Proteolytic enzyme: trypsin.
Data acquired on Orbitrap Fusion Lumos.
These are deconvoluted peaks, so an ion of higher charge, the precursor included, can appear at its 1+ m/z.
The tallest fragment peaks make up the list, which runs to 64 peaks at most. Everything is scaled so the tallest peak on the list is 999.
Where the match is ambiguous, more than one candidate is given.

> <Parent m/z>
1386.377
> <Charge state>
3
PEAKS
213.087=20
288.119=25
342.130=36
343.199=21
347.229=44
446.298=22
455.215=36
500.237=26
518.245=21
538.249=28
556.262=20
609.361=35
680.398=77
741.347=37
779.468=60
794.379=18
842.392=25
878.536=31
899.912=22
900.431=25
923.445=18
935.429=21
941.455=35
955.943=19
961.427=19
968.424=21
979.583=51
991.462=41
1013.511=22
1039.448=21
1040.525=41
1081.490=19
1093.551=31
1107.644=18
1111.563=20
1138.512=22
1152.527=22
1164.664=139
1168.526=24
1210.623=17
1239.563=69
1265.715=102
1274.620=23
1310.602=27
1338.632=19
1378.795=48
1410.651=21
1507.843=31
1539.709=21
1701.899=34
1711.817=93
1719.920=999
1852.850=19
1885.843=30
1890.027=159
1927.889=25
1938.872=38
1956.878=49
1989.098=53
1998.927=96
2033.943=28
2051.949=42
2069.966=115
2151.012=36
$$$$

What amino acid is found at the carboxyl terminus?
The residue is lysine (K).

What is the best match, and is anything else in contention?
LSTSEIEASISNHENVSEAAVVGIPDELTGQTVVAYVSLK, 99%

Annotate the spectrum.
  347.229 y3
  446.298 y4
  609.361 y5
  680.398 y6
  779.468 y7
  878.536 y8
  979.583 y9
  1107.644 y10
  1164.664 y11
  1265.715 y12
  1378.795 y13
  1507.843 y14
  1719.920 y16
  1890.027 y18
  1989.098 y19
  518.245 b5
  1711.817 b16
  1927.889 b18
  1998.927 b19
  2069.966 b20
  1701.899 y16-H2O
  500.237 b5-H2O
  900.431 b9-H2O
  1013.511 b10-H2O
  741.347 b14-NH3++
  955.943 b18-NH3++
  991.462 b19-NH3++
  2051.949 b20-H2O
  2151.012 b21-H2O
  213.087 int. PD
  288.119 int. EAS
  342.130 int. PDE
  455.215 int. IPDE
  556.262 int. PDELT